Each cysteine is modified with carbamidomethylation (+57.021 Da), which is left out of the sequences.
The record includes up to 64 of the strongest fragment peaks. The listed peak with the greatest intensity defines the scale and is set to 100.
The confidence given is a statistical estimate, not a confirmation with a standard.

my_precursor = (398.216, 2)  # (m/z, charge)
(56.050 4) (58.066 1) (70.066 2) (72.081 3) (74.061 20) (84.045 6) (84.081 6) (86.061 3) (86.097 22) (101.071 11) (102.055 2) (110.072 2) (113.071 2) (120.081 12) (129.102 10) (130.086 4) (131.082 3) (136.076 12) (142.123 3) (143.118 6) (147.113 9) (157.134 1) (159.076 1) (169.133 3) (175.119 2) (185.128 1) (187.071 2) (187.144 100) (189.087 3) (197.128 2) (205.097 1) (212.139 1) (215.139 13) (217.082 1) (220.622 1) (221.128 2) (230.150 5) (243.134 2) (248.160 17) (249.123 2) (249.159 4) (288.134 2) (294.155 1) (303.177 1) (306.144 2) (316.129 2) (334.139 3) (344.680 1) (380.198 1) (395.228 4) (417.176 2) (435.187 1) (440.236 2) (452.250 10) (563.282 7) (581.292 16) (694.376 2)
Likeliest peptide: TLEGFTK (prob. 0.99)
Share of listed intensity explained: 78% | Bond coverage: 6 of 6
Annotation: 74.061 [a1]; 84.045 [immonium E-H2O]; 84.081 [immonium K-NH3]; 86.097 [immonium L/I]; 102.055 [immonium E]; 120.081 [immonium F]; 129.102 [y1-H2O]; 130.086 [y1-NH3]; 147.113 [y1]; 159.076 [internal-EG-CO]; 187.071 [internal-EG]; 187.144 [a2]; 197.128 [b2-H2O]; 205.097 [internal-GF]; 215.139 [b2]; 221.128 [internal-FT-CO]; 230.150 [y2-H2O]; 243.134 [internal-LE]; 248.160 [y2]; 249.123 [internal-FT]; 288.134 [internal-GFT-H2O]; 306.144 [internal-GFT]; 316.129 [internal-EGF-H2O]; 334.139 [internal-EGF]; 395.228 [y3]; 435.187 [internal-EGFT]; 452.250 [y4]; 563.282 [y5-H2O]; 581.292 [y5]; 694.376 [y6]

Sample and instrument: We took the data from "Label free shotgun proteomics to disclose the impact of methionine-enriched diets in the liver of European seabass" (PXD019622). This sample is of Dicentrarchus labrax origin. Sample conditions: material: liver; time: 85 days of feeding. The sample was digested using trypsin. Source instrument: Q Exactive.